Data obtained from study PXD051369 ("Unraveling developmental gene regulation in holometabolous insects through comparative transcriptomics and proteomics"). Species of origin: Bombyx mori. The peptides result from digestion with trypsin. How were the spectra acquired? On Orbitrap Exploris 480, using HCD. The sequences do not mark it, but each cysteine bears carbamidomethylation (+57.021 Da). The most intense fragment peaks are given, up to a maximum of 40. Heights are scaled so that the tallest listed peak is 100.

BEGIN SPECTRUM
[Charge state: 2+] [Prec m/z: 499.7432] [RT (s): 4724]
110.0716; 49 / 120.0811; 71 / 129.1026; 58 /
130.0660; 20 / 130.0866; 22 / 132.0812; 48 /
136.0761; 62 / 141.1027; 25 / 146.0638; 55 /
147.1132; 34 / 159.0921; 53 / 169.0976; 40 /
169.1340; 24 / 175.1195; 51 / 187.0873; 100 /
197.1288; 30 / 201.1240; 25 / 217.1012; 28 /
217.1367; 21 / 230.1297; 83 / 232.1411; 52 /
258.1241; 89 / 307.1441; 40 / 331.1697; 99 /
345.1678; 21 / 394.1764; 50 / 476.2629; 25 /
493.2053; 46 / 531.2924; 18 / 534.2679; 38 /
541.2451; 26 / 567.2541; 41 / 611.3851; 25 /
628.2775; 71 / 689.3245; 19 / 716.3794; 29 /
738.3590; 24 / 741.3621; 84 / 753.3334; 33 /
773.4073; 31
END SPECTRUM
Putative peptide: AWLSFSCK
Probability correct: 99%
Modifications: only the fixed ones; Chemical formula: C46H67N11O12S; Calculated mass: 997.4691 Da; Error: +2.7 ppm; Bonds covered: 6 of 7; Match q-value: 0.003; Protein's organism: Bombyx mori; Precursor neutral mass: 997.472 Da; Residues the ladder does not order: A1-W2
Ions assigned:
b2	258.1241
y6	741.3621
a2	230.1297
y5	628.2775
F immonium	120.0811
y1-H2O	129.1026
W immonium	159.0921
y3	394.1764
y2	307.1441
y1	147.1132
y4	541.2451
y1-NH3	130.0866